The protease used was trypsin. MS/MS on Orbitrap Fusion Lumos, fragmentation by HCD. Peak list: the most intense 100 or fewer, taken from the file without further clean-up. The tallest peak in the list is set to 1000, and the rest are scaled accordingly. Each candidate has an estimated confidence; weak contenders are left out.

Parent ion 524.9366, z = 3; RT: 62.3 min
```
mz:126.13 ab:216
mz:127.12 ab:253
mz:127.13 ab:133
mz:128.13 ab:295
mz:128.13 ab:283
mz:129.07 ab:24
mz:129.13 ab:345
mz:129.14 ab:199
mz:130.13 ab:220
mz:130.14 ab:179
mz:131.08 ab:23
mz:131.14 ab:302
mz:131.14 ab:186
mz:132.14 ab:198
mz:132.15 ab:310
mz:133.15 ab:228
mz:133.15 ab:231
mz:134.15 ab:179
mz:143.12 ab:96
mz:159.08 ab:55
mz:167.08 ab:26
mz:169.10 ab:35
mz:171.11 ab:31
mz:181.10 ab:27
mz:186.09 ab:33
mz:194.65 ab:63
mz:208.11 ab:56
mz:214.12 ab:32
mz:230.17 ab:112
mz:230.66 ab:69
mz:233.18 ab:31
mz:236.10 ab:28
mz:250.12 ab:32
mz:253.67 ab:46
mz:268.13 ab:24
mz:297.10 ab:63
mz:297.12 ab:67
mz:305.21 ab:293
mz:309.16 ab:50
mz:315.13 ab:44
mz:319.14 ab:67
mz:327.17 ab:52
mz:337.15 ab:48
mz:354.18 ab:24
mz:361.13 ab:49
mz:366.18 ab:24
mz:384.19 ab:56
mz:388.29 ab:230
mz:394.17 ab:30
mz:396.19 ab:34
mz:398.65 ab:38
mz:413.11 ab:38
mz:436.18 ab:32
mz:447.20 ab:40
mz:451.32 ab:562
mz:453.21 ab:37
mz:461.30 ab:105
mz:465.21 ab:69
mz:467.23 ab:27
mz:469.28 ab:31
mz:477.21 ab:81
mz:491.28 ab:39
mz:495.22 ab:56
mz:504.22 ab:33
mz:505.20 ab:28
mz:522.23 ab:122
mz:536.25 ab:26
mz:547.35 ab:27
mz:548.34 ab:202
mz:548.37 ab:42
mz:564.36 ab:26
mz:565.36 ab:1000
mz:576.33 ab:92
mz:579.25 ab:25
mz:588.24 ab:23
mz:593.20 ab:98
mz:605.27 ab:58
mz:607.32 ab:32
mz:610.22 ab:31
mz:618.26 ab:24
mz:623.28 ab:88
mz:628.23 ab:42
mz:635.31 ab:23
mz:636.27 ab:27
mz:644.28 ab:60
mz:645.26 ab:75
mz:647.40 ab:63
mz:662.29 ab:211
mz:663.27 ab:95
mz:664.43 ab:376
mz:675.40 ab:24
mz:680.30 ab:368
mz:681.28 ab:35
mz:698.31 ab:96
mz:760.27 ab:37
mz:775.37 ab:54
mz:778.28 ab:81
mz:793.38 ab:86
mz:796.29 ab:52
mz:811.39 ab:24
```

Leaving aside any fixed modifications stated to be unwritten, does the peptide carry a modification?
Yes, modified as follows: a TMTpro tag on the N-terminus, phosphorylation on T1, phosphorylation on T2 and a TMTpro tag on K7.

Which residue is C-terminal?
Residue: lysine (K).

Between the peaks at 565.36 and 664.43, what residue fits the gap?
Here the gap is 99.07, a match for valine (V) with its residue mass of 99.07.

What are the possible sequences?
[TMTpro]-T[Phospho]T[Phospho]ELVNK[TMTpro]
Confidence in the match: almost certain

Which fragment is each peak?
451.32 (y(1)); 565.36 (y(2)); 664.43 (y(3)); 796.29 (b(3)); 547.35 (y(2)-H2O); 548.34 (y(2)-NH3); 647.40 (y(3)-NH3); 698.31 (b(3)-H3PO4); 778.28 (b(3)-H2O); 811.39 (b(4)-H3PO4); 305.21 (intact tag); 126.13 (reporter); 127.12 (reporter); 127.13 (reporter); 128.13 (reporter); 128.13 (reporter); 129.13 (reporter); 129.14 (reporter); 130.13 (reporter); 130.14 (reporter); 131.14 (reporter); 131.14 (reporter); 132.14 (reporter); 132.15 (reporter); 133.15 (reporter); 133.15 (reporter); 134.15 (reporter)

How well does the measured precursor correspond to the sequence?
The calculated value is m/z 524.9359, and the resulting error is +1.4 ppm.